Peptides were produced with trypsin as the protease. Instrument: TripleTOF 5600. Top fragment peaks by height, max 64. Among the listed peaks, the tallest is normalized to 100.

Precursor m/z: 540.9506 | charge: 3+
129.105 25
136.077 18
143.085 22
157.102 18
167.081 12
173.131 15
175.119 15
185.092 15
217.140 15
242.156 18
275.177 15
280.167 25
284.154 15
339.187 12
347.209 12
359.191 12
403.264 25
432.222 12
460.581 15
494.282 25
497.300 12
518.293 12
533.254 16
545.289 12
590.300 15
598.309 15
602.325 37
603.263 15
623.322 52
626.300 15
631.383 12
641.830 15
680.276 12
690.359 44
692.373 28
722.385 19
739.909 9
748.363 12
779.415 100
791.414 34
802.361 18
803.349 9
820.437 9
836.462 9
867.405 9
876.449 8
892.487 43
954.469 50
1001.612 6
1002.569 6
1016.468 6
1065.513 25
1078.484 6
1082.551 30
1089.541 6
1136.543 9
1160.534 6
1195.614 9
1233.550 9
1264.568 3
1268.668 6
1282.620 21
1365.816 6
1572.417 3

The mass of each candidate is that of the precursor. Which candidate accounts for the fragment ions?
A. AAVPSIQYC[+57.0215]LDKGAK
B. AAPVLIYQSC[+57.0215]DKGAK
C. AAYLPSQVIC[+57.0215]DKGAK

Answer A: AAVPSIQYC[+57.0215]LDKGAK.

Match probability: 99%
Peak annotations:
136.08: imm. Y
403.26: y4
518.29: y5
533.25: y9-NH3 2+
598.31: y10 2+
631.38: y6
641.83: y11 2+
690.36: y12 2+
791.41: y7
954.47: y8
1065.51: y9-NH3
1082.55: y9
1195.61: y10